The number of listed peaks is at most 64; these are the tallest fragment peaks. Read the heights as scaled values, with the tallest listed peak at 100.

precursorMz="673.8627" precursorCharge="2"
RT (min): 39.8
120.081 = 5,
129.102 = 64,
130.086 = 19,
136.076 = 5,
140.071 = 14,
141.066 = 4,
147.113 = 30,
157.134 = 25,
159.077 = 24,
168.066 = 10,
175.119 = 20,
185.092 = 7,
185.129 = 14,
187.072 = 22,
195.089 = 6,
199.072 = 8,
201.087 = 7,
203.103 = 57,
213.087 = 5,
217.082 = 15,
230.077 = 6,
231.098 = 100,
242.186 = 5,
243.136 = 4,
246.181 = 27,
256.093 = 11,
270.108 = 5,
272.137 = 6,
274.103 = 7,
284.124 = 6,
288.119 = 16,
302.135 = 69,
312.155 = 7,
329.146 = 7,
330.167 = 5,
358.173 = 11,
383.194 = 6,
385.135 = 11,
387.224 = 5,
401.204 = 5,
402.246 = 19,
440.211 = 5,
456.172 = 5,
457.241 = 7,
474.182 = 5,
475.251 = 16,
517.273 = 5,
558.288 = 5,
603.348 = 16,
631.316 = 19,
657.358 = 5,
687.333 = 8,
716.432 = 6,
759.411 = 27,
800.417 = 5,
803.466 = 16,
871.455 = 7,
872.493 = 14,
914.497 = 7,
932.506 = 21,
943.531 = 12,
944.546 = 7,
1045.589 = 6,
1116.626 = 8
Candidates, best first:
1. TEAIESIKNDVK | secure
Calculated mass: 1345.7089 Da
Precursor error: +1.4 ppm
Intensity explained: 64%
From protein: Large ribosomal subunit protein uL10 (rplJ, Q73JJ5)
Species: Treponema denticola
Observed mass: 1345.711 Da
Residues whose order the peaks leave open: T1-E2, N9-D10
Peak identities:
- y1-H2O, 129.10
- y1-NH3, 130.09
- y1, 147.11
- int AI-CO, 157.13
- int AI, 185.13
- int ES-H2O, 199.07
- int EA, 201.09
- a2, 203.10
- b2-H2O, 213.09
- int ES, 217.08
- int ND, 230.08
- b2, 231.10
- int IK, 242.19
- int IE, 243.14
- y2, 246.18
- b3-H2O, 284.12
- b3, 302.14
- int IES-H2O, 312.16
- int NDV, 329.15
- int IES, 330.17
- int KND, 358.17
- int AIES, 401.20
- y4-H2O, 457.24
- y4, 475.25
- y5, 603.35
- y6, 716.43
- y7, 803.47
- y8-H2O, 914.50
- y8, 932.51
- y9, 1045.59
- y10, 1116.63

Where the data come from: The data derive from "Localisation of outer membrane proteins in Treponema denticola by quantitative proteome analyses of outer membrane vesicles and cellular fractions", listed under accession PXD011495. The sample was sourced from Treponema denticola ATCC 35405. Experimental condition: strain: ATCC 35405. Cleavage enzyme: trypsin. Spectra were acquired by HCD fragmentation; the instrument was Q Exactive.